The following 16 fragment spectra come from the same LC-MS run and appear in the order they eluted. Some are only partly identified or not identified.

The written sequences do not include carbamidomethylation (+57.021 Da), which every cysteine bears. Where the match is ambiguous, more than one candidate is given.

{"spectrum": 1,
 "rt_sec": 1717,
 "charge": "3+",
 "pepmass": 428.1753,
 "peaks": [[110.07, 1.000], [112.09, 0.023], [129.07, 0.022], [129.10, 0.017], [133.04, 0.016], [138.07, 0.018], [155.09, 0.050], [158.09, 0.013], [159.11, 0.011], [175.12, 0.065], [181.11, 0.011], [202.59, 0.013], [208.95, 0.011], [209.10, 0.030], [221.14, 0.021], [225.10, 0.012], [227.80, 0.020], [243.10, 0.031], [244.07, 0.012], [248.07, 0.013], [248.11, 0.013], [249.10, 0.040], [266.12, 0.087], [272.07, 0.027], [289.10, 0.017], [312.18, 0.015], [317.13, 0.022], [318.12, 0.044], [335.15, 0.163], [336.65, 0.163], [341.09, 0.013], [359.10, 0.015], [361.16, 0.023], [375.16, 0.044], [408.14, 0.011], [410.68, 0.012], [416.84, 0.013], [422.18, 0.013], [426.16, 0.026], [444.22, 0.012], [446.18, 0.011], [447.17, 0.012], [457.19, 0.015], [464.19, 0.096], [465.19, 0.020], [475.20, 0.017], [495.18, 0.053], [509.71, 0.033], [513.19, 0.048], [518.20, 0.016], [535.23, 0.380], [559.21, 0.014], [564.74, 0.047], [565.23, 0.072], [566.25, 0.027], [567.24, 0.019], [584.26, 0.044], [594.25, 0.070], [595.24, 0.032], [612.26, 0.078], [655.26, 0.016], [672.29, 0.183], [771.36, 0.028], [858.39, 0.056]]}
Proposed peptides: no peptide assigned

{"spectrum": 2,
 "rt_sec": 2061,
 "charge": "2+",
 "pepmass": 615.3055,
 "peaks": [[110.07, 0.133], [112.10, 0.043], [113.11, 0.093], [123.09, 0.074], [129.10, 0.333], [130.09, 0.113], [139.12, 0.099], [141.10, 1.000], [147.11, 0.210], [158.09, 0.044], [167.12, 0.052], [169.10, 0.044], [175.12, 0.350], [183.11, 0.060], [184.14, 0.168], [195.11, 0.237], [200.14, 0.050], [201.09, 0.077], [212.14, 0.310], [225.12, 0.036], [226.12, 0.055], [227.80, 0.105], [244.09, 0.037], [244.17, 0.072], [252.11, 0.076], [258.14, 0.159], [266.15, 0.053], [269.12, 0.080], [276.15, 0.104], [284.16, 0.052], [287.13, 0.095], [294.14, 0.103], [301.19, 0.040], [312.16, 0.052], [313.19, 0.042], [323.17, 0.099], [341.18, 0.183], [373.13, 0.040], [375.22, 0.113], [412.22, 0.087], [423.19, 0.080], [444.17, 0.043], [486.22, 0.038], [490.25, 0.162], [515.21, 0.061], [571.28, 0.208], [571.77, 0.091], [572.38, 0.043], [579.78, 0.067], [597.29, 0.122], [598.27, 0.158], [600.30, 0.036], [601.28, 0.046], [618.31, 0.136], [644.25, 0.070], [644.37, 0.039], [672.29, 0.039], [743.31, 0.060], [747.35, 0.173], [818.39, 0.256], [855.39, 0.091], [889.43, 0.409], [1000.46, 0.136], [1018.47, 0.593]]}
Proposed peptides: none found

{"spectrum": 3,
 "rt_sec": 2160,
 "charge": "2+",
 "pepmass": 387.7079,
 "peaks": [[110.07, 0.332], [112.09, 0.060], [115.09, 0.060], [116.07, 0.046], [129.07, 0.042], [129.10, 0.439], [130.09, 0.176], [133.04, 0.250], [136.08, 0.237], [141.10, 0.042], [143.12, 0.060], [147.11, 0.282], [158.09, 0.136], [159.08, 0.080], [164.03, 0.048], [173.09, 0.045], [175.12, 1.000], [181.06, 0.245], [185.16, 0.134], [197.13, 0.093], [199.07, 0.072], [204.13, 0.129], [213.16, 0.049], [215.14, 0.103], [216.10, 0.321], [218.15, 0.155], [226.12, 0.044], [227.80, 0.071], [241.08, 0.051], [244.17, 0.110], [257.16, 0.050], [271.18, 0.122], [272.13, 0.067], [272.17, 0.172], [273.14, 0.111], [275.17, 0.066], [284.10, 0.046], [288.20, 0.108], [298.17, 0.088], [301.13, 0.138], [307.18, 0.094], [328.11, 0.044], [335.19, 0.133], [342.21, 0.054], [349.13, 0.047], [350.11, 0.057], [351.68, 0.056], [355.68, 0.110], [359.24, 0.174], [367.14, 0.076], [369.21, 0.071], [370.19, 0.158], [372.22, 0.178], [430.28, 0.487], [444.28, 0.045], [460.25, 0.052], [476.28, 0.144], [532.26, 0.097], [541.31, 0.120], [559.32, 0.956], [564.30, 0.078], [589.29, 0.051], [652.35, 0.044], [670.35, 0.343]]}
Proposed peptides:
* SQEAALR | very likely
Modifications: none
Share of listed intensity explained: 43%
Ions assigned: 112.09 -> immonium R-NH3; 158.09 -> y1-NH3; 175.12 -> y1; 199.07 -> b2-NH3; 216.10 -> b2; 271.18 -> y2-NH3; 288.20 -> y2; 328.11 -> b3-NH3; 335.19 -> y6-H2O++; 342.21 -> y3-NH3; 359.24 -> y3; 430.28 -> y4; 541.31 -> y5-H2O; 559.32 -> y5; 670.35 -> y6-NH3

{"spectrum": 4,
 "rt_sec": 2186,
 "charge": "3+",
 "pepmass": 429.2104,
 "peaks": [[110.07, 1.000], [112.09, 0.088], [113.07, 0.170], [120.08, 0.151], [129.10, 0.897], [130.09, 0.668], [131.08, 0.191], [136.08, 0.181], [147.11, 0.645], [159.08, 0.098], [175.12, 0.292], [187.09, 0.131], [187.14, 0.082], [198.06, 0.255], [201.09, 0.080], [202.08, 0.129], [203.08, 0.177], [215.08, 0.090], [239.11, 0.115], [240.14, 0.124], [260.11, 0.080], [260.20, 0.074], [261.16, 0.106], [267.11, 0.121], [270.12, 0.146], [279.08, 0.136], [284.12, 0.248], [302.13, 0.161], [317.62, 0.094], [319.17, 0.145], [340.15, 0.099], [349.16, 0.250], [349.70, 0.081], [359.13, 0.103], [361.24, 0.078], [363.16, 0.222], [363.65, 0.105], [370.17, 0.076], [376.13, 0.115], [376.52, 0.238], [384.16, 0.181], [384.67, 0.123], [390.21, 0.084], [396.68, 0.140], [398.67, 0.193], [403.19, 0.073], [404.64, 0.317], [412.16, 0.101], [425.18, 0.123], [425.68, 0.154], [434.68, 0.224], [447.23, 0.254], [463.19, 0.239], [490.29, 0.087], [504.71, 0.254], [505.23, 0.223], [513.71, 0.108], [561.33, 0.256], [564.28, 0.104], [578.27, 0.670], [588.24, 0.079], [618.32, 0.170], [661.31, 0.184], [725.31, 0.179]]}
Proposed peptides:
* MAGVDQHEGTIK | likely
Ions assigned: 110.07 -> immonium H; 129.10 -> y1-H2O; 130.09 -> y1-NH3; 147.11 -> y1; 203.08 -> b2; 260.20 -> y2; 361.24 -> y3; 370.17 -> b7++; 425.18 -> internal HEGT; 425.68 -> b8-H2O++; 434.68 -> b8++; 463.19 -> b9++; 504.71 -> b10-H2O++; 513.71 -> b10++
Probably mixed in: MM(ox)MQSGR (2+), giving 175.12 -> y1; 279.08 -> b2; 319.17 -> y3; 447.23 -> y4; 578.27 -> y5; 725.31 -> y6

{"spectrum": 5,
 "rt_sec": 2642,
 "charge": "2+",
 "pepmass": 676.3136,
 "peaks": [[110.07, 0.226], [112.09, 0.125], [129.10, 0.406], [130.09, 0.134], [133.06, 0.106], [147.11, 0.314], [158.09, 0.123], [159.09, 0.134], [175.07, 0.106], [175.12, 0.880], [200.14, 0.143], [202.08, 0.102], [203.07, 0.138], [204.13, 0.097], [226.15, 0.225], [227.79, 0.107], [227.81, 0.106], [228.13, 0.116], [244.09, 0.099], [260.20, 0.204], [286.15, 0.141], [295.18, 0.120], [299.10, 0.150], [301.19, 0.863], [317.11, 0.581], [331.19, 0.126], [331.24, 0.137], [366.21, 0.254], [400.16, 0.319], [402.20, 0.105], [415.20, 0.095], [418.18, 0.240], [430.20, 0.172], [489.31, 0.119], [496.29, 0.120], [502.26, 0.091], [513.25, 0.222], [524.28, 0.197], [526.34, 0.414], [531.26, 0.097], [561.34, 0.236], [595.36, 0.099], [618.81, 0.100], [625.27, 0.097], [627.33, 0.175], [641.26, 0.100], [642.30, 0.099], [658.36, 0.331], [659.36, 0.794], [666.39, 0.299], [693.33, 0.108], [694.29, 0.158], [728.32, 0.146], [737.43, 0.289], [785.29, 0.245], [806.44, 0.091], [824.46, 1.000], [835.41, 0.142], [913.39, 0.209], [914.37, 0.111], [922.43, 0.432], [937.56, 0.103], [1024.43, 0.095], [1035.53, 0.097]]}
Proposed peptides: no reliable match

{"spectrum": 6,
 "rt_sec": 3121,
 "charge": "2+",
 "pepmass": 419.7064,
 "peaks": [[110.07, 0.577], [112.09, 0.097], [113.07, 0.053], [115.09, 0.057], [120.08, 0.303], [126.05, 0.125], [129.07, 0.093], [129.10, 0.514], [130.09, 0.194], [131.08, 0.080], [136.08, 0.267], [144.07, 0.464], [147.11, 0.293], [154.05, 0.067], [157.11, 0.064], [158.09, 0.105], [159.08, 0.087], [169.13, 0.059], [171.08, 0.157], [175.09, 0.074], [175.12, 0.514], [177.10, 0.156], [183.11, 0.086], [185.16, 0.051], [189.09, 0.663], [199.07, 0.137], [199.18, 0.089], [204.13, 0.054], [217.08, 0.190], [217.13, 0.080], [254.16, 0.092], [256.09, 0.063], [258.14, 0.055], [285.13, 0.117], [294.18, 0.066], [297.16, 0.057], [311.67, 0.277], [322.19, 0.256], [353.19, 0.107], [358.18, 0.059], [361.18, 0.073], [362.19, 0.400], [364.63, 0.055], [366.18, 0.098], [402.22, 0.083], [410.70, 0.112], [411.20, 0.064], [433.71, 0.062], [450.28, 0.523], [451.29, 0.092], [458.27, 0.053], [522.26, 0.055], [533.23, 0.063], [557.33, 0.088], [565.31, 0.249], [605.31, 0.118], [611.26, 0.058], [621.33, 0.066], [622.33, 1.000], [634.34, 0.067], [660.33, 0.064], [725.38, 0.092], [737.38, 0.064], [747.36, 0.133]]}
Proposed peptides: unassigned

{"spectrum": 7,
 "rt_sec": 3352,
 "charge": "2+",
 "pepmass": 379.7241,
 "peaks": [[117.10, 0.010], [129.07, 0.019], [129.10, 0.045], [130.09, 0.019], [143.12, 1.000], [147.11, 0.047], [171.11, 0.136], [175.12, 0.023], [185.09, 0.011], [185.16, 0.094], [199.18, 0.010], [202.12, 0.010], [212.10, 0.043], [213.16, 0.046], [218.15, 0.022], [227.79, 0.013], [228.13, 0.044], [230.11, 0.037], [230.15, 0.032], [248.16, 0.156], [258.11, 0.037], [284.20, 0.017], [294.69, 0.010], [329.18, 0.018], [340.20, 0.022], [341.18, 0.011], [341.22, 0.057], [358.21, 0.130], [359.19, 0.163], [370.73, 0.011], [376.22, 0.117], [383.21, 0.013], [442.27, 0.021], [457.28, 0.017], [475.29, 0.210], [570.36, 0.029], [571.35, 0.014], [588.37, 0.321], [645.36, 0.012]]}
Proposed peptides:
* GLGAEIAK | long shot
* VALQEAK | long shot
More than one sequence is compatible with the scan.
Ions assigned (top candidate): 129.07 -> internal GA; 129.10 -> y1-H2O; 130.09 -> y1-NH3; 143.12 -> a2; 147.11 -> y1; 171.11 -> b2; 218.15 -> y2; 228.13 -> b3; 258.11 -> internal GAE; 442.27 -> y4-H2O

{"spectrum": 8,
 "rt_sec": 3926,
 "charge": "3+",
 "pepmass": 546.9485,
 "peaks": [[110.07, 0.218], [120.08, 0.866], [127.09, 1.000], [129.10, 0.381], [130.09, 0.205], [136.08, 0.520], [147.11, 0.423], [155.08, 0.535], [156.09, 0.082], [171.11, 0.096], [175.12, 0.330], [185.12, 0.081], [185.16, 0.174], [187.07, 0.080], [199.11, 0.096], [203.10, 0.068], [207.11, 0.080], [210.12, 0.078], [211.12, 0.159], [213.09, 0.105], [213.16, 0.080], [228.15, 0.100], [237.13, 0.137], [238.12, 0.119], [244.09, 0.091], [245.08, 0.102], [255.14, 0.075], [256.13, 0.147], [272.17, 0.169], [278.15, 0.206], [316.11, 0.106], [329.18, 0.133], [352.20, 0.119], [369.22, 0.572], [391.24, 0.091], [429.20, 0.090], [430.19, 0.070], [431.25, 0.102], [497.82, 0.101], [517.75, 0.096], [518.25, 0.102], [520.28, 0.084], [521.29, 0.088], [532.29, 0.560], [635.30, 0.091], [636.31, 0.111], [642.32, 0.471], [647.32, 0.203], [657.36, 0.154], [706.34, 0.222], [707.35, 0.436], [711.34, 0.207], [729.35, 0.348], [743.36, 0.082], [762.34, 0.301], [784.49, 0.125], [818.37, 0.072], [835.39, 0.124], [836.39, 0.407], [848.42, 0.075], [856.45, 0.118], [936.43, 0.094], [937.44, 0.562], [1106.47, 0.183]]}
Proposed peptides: no peptide assigned
Some peaks fit a peptide that may have been co-isolated: ARPTTDSFDDYPPR (3+), giving 175.12 -> y1; 228.15 -> b2; 272.17 -> y2; 369.22 -> y3; 532.29 -> y4; 642.32 -> b6; 647.32 -> y5; 729.35 -> b7; 762.34 -> y6; 1106.47 -> b10

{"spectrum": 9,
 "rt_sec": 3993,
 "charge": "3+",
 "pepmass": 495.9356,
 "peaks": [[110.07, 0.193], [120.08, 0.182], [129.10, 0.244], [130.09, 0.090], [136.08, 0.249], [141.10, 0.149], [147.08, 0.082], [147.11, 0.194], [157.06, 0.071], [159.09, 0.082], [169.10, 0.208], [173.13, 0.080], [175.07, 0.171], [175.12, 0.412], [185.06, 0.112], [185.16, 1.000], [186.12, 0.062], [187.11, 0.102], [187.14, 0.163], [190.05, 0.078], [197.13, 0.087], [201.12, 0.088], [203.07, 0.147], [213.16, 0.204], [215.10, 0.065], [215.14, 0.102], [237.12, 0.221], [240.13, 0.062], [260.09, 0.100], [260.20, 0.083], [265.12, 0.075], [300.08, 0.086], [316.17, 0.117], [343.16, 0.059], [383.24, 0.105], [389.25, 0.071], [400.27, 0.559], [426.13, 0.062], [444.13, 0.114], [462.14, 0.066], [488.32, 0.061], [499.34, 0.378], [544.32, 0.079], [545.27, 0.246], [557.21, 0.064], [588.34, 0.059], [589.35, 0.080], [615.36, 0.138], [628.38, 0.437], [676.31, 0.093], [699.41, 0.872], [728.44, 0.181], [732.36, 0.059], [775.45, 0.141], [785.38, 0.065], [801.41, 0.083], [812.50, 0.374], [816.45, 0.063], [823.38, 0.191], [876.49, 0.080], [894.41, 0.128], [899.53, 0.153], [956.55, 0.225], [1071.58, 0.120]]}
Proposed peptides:
* EVVSDGEKPIPTSK | long shot
* SDHTKVDITDLIK as its M+1 isotope | long shot
More than one sequence is compatible with the scan.
Ions assigned (top candidate): 129.10 -> y1-H2O; 130.09 -> y1-NH3; 147.11 -> y1; 159.09 -> y3-H2O++; 201.12 -> a2; 899.53 -> y8; 956.55 -> y9; 1071.58 -> y10

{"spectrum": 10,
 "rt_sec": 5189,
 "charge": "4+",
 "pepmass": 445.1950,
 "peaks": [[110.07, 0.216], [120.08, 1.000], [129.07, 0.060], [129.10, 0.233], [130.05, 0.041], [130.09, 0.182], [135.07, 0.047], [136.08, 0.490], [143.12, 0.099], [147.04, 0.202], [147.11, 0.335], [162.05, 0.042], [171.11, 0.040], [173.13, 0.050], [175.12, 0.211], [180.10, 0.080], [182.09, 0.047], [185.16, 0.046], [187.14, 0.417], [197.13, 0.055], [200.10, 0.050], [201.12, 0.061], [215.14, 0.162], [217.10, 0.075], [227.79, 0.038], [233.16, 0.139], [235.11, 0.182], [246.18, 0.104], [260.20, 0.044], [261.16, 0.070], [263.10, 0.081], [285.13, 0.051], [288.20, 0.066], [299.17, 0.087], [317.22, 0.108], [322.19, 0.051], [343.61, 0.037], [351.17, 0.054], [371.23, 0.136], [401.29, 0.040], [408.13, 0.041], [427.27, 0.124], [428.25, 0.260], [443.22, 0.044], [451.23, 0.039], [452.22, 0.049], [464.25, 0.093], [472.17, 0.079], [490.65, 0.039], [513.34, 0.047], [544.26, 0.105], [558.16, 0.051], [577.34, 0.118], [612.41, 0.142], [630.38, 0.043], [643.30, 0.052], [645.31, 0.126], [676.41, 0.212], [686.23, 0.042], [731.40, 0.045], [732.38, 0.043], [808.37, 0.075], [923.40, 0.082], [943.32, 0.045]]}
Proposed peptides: no peptide assigned

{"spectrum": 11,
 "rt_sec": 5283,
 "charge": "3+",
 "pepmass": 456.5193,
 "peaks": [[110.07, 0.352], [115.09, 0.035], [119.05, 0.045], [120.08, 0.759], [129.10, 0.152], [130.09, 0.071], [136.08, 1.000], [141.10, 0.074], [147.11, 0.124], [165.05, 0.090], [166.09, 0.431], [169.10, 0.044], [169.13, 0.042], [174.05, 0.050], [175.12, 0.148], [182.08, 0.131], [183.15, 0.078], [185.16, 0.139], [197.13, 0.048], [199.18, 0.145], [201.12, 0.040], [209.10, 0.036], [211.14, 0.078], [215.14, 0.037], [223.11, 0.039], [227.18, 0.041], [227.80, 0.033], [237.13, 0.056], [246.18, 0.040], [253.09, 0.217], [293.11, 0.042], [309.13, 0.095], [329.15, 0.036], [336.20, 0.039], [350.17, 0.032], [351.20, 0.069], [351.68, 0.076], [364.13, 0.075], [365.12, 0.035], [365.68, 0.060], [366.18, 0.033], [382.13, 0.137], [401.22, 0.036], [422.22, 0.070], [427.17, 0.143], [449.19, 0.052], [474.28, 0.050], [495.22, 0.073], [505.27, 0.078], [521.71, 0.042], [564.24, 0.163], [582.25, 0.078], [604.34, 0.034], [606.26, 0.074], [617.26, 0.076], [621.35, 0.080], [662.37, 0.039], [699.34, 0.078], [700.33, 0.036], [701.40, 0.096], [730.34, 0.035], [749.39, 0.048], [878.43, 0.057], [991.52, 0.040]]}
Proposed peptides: none found

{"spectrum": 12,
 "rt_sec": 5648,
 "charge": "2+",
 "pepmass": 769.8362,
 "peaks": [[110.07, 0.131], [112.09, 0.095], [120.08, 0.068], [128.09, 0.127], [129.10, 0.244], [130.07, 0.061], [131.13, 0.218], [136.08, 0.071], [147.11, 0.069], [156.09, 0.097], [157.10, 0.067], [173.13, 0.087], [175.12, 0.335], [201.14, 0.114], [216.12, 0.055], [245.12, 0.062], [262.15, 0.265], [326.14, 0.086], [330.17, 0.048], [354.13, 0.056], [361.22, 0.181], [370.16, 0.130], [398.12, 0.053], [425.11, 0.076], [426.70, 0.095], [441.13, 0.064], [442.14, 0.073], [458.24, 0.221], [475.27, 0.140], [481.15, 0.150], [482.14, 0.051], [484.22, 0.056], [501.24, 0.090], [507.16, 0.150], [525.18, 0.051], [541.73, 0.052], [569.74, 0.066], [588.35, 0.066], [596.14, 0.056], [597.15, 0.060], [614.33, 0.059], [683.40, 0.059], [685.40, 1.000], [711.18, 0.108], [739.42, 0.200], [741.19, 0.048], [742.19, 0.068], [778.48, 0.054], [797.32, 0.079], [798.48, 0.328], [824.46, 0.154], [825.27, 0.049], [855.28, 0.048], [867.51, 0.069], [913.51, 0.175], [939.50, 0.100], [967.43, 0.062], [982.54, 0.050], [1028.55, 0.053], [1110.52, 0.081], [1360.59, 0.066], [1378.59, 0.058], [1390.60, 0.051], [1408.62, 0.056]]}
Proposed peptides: unassigned

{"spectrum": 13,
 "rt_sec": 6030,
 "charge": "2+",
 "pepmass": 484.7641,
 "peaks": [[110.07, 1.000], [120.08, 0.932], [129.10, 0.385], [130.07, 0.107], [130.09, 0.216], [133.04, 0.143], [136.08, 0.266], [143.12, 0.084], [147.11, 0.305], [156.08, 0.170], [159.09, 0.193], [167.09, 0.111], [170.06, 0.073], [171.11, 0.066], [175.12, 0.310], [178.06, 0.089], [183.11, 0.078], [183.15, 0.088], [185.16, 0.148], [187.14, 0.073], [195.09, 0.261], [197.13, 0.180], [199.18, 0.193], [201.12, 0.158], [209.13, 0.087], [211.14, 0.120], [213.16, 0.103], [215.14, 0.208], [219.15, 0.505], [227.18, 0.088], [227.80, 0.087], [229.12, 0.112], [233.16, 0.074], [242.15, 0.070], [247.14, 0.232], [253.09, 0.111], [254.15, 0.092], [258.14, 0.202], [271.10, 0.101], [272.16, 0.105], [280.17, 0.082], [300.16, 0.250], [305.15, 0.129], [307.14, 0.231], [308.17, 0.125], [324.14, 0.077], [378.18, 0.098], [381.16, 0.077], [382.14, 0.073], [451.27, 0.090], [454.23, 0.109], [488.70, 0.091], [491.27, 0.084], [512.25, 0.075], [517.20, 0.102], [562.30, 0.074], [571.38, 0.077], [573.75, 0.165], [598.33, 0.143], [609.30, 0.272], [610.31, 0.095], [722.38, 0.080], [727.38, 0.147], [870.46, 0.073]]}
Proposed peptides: unknown

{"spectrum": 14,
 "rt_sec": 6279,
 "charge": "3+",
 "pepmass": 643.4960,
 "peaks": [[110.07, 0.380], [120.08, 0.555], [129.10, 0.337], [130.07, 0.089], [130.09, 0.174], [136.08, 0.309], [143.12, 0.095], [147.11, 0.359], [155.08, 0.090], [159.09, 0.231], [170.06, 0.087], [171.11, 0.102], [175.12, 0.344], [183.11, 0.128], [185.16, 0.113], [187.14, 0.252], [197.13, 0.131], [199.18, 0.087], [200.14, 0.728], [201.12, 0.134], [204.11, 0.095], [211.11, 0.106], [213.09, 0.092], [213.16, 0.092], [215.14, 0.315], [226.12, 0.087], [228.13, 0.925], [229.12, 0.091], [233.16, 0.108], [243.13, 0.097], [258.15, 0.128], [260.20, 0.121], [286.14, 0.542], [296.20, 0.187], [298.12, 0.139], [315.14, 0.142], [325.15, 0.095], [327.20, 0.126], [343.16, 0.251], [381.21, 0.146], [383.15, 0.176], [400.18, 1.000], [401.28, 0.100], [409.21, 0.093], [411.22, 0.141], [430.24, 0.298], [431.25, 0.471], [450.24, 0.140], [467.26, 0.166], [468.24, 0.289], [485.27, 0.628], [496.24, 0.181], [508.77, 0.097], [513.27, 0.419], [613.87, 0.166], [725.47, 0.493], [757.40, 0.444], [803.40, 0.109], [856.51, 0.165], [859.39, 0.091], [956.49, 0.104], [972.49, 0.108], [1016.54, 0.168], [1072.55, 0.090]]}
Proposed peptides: unknown

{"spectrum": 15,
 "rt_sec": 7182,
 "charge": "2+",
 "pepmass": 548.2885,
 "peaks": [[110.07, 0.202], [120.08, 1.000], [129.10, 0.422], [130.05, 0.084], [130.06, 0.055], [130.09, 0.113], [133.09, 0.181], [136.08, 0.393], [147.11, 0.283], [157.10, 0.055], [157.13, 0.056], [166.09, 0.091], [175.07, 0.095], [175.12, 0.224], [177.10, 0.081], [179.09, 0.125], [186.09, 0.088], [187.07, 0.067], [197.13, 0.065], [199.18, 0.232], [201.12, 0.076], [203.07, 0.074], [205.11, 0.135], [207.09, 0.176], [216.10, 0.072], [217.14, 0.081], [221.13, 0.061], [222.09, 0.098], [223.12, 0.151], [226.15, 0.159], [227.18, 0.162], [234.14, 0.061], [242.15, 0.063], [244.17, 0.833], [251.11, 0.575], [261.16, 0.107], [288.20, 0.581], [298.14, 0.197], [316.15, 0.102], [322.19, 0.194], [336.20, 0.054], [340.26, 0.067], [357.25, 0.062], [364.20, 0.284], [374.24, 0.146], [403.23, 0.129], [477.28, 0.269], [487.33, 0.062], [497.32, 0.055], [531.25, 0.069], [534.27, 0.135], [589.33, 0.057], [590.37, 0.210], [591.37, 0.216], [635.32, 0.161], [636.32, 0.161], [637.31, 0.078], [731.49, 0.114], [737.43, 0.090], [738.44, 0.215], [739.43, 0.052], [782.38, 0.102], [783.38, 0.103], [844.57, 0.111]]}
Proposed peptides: unidentified
Some peaks fit a peptide that may have been co-isolated: DSLLQDGEFTMDLR (3+), giving 175.12 -> y1; 203.07 -> b2; 288.20 -> y2; 316.15 -> b3; 403.23 -> y3; 534.27 -> y4; 635.32 -> y5; 782.38 -> y6

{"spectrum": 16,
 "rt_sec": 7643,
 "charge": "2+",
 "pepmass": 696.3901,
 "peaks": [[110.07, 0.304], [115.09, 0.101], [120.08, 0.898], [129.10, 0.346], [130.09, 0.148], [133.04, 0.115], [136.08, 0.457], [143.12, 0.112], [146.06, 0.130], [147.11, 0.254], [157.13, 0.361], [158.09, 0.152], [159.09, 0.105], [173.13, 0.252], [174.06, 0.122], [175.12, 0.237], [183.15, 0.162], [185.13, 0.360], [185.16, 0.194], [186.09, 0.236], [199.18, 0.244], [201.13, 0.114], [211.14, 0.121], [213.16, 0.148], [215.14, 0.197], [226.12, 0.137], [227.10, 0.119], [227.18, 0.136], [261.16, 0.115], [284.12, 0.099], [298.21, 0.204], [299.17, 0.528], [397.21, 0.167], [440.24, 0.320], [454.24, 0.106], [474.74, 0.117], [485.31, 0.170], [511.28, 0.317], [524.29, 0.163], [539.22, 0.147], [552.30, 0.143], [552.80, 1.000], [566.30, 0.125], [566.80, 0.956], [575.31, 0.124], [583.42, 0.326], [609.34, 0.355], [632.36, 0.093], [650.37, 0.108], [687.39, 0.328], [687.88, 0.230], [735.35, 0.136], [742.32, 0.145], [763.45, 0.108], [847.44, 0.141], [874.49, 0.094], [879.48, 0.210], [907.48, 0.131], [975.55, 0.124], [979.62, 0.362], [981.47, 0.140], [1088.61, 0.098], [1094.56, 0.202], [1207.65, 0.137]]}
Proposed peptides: unassigned

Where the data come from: The analysed material came from Mus musculus. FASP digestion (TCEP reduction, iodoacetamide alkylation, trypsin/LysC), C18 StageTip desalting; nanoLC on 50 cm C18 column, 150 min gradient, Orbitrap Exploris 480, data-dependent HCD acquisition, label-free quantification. Proteolysis was carried out with trypsin. MS2 spectra: HCD, acquired on Orbitrap Exploris 480.